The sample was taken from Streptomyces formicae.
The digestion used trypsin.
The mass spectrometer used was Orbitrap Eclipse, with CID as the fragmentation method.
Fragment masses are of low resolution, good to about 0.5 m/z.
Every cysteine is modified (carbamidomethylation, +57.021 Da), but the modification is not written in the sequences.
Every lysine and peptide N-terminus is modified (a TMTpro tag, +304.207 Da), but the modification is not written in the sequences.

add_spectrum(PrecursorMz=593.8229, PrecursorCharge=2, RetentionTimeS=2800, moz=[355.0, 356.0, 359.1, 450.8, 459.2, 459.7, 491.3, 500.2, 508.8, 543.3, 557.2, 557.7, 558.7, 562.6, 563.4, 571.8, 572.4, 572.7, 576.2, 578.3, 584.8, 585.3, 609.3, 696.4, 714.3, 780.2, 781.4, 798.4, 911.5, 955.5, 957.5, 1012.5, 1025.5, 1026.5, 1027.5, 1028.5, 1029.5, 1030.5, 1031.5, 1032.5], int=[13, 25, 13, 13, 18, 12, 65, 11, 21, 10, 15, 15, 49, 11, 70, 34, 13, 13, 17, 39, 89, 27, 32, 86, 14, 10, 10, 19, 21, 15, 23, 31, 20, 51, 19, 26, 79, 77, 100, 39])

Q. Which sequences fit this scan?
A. TGDGYLTR - 0.99

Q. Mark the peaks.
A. 578.3 -> b3, 584.8 -> prec-H2O++, 609.3 -> y5, 781.4 -> y7, 798.4 -> b5, 911.5 -> b6, 1012.5 -> b7

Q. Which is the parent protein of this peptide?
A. Calcium binding protein (KY5_7596, A0A291QMA9), residues 20 to 27.